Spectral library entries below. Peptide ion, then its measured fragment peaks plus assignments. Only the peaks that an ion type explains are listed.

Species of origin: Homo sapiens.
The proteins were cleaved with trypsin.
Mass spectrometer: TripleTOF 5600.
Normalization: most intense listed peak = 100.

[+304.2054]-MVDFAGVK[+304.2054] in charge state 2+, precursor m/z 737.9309
436.251	24	b1
451.318	16	y1
535.317	6	b2
650.339	16	b3
797.427	7	b4
825.503	7	y5
925.478	12	b6
996.552	2	a7
1024.543	2	b7
1039.618	8	y7
1474.859	100	precursor
Match probability: 98%

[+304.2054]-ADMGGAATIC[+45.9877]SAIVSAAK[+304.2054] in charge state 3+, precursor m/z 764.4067
451.319	84	y1
491.284	73	b2
522.363	72	y2
679.331	37	b4
779.491	60	y5
807.399	36	b6
878.436	36	b7
892.580	24	y6
961.453	100	b8-H2O
1032.623	24	y8-H2O
1092.552	24	b9
1381.617	36	b12-H2O
Match probability: 99%

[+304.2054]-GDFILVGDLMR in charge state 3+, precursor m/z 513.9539
158.091	6	y1-NH3
175.119	19	y1
213.162	4	internal-LV
286.141	8	internal-GDL
289.134	7	y2-NH3
305.212	4	whole tag
306.160	6	y2
362.239	6	b1
402.211	4	y3-NH3
419.244	37	y3
477.259	100	b2
517.245	3	y4-NH3
534.271	5	y4
574.260	3	y5-NH3
591.290	45	y5
596.329	20	a3
624.327	70	b3
673.338	2	y6-NH3
690.354	31	y6
709.423	8	a4
737.413	40	b4
803.451	22	y7
850.512	9	b5
Match probability: 99%

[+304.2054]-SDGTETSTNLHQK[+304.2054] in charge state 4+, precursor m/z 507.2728
110.070	100	H immonium
392.246	38	b1
451.314	97	y1
564.291	59	b3
566.329	24	y7²⁺
579.372	69	y2
616.838	42	y8²⁺
647.330	55	b4-H2O
665.338	55	b4
716.437	31	y3
794.380	41	b5
Match probability: 99%

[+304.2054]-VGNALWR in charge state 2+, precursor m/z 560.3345
175.119	92	y1
305.213	100	whole tag
344.169	54	y2-NH3
361.196	38	y2
404.279	77	b1
575.338	23	b3
646.382	38	b4
716.384	77	y6
759.471	23	b5
Match probability: 98%